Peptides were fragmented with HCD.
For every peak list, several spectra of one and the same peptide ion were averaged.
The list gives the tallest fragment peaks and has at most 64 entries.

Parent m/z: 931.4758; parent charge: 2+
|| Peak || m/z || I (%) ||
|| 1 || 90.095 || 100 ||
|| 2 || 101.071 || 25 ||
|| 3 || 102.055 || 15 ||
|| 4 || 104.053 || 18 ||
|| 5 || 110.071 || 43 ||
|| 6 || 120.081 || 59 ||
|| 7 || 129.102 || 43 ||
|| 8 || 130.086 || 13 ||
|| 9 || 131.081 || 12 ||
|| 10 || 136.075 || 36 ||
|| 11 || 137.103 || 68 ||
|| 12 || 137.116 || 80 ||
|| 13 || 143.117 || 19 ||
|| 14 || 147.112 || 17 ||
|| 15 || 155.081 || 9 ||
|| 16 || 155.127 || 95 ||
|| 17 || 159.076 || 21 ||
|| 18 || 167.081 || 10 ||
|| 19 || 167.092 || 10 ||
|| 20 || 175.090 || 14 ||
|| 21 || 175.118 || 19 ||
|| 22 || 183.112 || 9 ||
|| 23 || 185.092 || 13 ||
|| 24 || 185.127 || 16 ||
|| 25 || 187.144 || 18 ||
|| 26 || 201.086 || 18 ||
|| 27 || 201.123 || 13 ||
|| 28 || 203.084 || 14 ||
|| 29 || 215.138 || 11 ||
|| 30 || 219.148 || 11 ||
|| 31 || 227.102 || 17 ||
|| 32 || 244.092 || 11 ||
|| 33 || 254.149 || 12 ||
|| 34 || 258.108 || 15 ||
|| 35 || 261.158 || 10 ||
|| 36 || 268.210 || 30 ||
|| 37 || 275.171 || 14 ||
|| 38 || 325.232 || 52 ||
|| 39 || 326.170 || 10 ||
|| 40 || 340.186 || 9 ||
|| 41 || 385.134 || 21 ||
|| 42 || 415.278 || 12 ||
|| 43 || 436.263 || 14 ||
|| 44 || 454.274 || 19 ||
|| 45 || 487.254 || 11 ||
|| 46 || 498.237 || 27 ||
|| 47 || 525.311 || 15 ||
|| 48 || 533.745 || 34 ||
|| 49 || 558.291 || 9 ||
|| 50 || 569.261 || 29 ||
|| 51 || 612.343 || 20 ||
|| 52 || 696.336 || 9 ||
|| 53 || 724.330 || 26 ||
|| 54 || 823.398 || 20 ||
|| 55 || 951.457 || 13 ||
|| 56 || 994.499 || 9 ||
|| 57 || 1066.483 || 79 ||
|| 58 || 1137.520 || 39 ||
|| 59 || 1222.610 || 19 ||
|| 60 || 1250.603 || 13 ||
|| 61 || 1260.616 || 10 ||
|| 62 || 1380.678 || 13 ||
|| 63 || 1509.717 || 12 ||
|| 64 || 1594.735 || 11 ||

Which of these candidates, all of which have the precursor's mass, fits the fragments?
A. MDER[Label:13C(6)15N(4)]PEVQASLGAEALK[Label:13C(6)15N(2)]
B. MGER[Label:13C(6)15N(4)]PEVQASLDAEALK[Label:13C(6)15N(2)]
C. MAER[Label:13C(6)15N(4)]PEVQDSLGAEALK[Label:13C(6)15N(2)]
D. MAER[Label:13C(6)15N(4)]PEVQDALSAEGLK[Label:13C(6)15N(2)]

Best fit: D
Looking at matched b and y ions, we get 7 for A, 3 for B, 10 for C and 17 for D.

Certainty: high
Interpreted peaks: 101.071 is immonium Q, 102.055 is immonium E, 104.053 is immonium M, 137.116 is y1-H2O, 155.127 is y1, 175.090 is a2, 203.084 is b2, 258.108 is int(AEG), 268.210 is y2, 325.232 is y3, 326.170 is int(PEV), 436.263 is y4-H2O, 454.274 is y4, 498.237 is b4, 525.311 is y5, 533.745 is b9++, 569.261 is b10++, 612.343 is y6, 696.336 is a6, 724.330 is b6, 823.398 is b7, 951.457 is b8, 1066.483 is b9, 1137.520 is b10, 1222.610 is a11, 1250.603 is b11, 1594.735 is b15